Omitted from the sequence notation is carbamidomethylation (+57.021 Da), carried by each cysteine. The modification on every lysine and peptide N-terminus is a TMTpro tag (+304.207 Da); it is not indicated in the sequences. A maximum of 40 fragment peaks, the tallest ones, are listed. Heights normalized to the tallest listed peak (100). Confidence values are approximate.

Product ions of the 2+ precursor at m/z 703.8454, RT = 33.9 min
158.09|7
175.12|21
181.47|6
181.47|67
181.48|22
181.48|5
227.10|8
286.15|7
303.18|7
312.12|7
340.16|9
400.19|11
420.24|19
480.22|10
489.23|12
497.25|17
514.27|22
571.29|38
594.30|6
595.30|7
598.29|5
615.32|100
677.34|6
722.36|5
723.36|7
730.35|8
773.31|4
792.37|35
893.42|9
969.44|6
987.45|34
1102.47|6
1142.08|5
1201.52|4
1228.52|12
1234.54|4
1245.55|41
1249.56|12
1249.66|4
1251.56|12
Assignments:
y1+ +R 175.12
y2+ +Q 303.18
y4+ +PN 514.27
y5+ +T 615.32
y6+ +D 730.35
y8+ +QE 987.45
b1+ +D 420.24
b3+ +QE 677.34
b4+ +D 792.37
b5+ +T 893.42
y1-NH3+ 158.09
y2-NH3+ 286.15
y3-NH3+ 400.19
y4-NH3+ 497.25
y5-NH3+ 598.29
y8-H2O+ 969.44
internal PNQ 340.16
Call: DQEDTPNQR, 0.99
Mods: only the fixed ones | Theoretical neutral mass: 1405.6758 Da | Precursor error: +0.3 ppm | Intensity explained: 52% | Backbone bonds with an ion: 6 of 8 | Species: Mus musculus | Measured neutral mass: 1405.676 Da | Residues the ladder does not order: Q2-E3, P6-N7

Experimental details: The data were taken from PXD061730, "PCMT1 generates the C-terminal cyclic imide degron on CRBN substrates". Species listed for the study: Homo sapiens and Mus musculus. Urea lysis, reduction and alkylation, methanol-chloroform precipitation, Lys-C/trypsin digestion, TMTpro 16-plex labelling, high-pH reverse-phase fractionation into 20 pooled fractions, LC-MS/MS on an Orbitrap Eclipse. Experimental condition: run type: fraction series; material: hippocampus; tmt channels: wild type and Crbn knockout mice (4 each); fraction: 7. Digestion of the proteins employed trypsin. Fragmentation: HCD; instrument: Orbitrap Eclipse.